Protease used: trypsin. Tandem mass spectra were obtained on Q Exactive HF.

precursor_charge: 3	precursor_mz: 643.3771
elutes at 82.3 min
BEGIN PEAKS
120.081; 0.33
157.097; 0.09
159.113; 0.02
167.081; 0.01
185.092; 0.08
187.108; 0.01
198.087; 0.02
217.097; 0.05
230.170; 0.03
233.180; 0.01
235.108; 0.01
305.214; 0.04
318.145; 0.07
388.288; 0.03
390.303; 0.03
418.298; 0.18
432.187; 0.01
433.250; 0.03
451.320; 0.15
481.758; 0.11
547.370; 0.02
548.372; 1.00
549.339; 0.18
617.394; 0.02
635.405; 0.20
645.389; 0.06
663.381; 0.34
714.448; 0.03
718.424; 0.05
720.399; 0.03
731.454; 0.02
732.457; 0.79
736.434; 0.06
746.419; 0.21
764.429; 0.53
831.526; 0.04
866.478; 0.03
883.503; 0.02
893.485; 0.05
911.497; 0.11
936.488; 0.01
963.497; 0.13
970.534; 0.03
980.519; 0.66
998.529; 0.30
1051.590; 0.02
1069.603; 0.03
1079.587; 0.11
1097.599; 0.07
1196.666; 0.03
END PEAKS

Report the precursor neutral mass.
The neutral mass is 1927.109 Da, from (m/z − 1.00728) × 3.

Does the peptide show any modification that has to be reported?
Yes. To report: a TMTpro tag on the N-terminus and a TMTpro tag on K12.

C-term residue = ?
Lysine (K).

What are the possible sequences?
[TMTpro]-IMNTFSVVPSPK[TMTpro]
Conf.: 99%

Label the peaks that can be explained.
451.320 [y1]; 548.372 [y2]; 635.405 [y3]; 732.457 [y4]; 831.526 [y5]; 418.298 [b1]; 549.339 [b2]; 663.381 [b3]; 764.429 [b4]; 911.497 [b5]; 998.529 [b6]; 1097.599 [b7]; 1196.666 [b8]; 617.394 [y3-H2O]; 714.448 [y4-H2O]; 746.419 [b4-H2O]; 893.485 [b5-H2O]; 980.519 [b6-H2O]; 1079.587 [b7-H2O]; 390.303 [a1]; 736.434 [a4]; 883.503 [a5]; 970.534 [a6]; 1069.603 [a7]; 157.097 [int. PS-CO]; 159.113 [int. SV-CO]; 167.081 [int. PS-H2O]; 185.092 [int. PS]; 187.108 [int. SV]; 217.097 [int. FS-H2O]; 235.108 [int. FS]; 120.081 [F immonium]; 305.214 [tag ion]

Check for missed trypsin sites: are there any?
No, none.